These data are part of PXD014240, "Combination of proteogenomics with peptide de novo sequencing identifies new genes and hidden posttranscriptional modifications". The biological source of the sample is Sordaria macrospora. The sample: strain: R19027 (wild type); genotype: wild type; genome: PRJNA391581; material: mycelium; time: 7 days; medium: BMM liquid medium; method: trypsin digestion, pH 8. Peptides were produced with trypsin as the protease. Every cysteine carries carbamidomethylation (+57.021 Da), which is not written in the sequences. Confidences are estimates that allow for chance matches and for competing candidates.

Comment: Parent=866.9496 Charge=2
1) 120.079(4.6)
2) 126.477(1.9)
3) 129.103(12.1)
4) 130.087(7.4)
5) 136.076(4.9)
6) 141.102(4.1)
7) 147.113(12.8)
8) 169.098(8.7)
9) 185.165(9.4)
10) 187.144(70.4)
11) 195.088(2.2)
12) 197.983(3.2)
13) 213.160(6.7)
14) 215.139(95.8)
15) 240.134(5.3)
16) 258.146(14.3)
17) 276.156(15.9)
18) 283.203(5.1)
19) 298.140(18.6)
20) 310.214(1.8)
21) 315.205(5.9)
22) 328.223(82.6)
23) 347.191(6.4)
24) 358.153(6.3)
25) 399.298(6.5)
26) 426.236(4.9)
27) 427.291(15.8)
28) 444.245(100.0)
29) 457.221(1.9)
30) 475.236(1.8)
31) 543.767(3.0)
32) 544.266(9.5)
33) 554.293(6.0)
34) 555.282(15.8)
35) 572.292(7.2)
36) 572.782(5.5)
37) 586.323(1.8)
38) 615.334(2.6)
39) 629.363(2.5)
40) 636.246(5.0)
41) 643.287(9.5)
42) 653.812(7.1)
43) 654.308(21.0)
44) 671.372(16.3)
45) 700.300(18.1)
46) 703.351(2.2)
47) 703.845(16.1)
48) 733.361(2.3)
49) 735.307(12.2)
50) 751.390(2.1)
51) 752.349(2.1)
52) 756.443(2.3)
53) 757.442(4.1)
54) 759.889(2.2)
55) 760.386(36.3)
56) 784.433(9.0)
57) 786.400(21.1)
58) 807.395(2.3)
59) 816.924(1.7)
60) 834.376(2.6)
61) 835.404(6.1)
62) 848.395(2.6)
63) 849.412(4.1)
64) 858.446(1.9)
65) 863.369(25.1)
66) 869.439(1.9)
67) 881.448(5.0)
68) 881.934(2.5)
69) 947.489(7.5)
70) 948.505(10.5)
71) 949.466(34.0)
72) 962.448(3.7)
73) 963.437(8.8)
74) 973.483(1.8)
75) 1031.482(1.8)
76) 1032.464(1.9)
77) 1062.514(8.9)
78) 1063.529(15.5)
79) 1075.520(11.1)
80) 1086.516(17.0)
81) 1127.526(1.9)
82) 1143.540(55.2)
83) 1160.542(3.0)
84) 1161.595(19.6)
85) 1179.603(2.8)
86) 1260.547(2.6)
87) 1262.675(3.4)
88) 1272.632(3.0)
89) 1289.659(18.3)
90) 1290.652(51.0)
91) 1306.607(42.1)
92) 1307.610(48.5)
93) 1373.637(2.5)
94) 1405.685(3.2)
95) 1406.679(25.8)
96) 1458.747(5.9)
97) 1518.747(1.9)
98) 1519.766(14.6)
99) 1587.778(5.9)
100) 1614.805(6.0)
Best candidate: TILVYGHYDVQPAEK (very high)
Modified residues: none | Molecular formula: C80H121N19O24 | Calculated mass: 1731.8832 Da | Precursor mass error: +0.8 ppm | Bond coverage: 13 of 14 | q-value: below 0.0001 | Organism: Sordaria macrospora | Residues the ladder does not order: T1-I2
Ions assigned: 129.103 -> y1-H2O+, 130.087 -> y1-NH3+, 136.076 -> immonium Y, 141.102 -> PA-CO internal, 147.113 -> y1+, 169.098 -> PA internal, 185.165 -> LV-CO internal, 187.144 -> a2+, 195.088 -> GH internal, 213.160 -> LV internal, 215.139 -> b2+, 258.146 -> y2-H2O+, 276.156 -> y2+, 298.140 -> PAE internal, 310.214 -> b3-H2O+, 328.223 -> b3+, 347.191 -> y3+, 358.153 -> YGH internal, 399.298 -> a4+, 426.236 -> y4-H2O+, 427.291 -> b4+, 444.245 -> y4+, 457.221 -> VYGH internal, 475.236 -> y8++, 543.767 -> y9++, 554.293 -> y5-H2O+, 555.282 -> y5-NH3+, 572.292 -> b10-H2O++, 629.363 -> b6-H2O+, 653.812 -> y11++, 671.372 -> y6+, 703.351 -> y12++, 756.443 -> a7+, 759.889 -> y13++, 784.433 -> b7+, 786.400 -> y7+, 858.446 -> prec-NH3++, 947.489 -> b8+, 949.466 -> y8+, 1062.514 -> b9+, 1086.516 -> y9+, 1143.540 -> y10+, 1161.595 -> b10+, 1272.632 -> b11-NH3+, 1289.659 -> b11+, 1306.607 -> y11+, 1307.610 -> y11+ iso1, 1405.685 -> y12+, 1518.747 -> y13+, 1614.805 -> y14-NH3+